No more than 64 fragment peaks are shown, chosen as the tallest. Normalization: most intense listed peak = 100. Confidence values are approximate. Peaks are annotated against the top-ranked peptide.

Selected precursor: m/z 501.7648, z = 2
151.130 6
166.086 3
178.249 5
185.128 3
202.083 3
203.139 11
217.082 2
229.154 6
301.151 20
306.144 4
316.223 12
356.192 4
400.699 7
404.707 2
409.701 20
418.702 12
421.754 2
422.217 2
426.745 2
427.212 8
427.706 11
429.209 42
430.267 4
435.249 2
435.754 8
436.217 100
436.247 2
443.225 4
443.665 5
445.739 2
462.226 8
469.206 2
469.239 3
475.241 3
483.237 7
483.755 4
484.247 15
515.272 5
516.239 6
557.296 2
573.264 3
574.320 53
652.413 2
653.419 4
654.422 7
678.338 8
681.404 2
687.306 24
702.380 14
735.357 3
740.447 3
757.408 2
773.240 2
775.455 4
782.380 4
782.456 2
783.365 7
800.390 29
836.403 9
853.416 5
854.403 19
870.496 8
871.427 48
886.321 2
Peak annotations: y2 +AL 203.139; y3 +L 316.223; y4 +N 430.267; y6 +SG 574.320; y7 +Q 702.380; b2 +NS 202.083; b3 +V 301.151; b4 +Q 429.209; b5 +S 516.239; b6 +G 573.264; b7 +N 687.306; b8 +L 800.390; b9 +A 871.427; y2-H2O 185.128; y6-NH3 557.296; b8-H2O 782.380; b8-NH3 783.365; b9-H2O 853.416; b9-NH3 854.403; int(GNLA) 356.192
Suggested sequence: NSVQSGNLAL [99%]
PTMs: none
Molecular formula: C41H71N13O16
Precursor mass error: +0.9 ppm
Matched intensity: 50%
Bond coverage: 8 of 9
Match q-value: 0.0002
Protein: Polypyrimidine tract-binding protein 1 (PTBP1, P26599)
Species: Homo sapiens
Order not fixed by the main ion series: N1-S2

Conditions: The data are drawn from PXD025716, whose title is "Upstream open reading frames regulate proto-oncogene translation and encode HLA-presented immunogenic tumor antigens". Sample: Homo sapiens. Recorded for this sample: material: CD34-enriched hematopoietic progenitor cells from mobilized blood; clinical group: benign (no hematological malignancy); extract: HLA class I peptides (W6/32 immunoaffinity); method: nano-LC-MS/MS, Orbitrap Fusion Lumos, CID, positive. No protease step here; the peptides were measured undigested. MS/MS fragmentation: CID.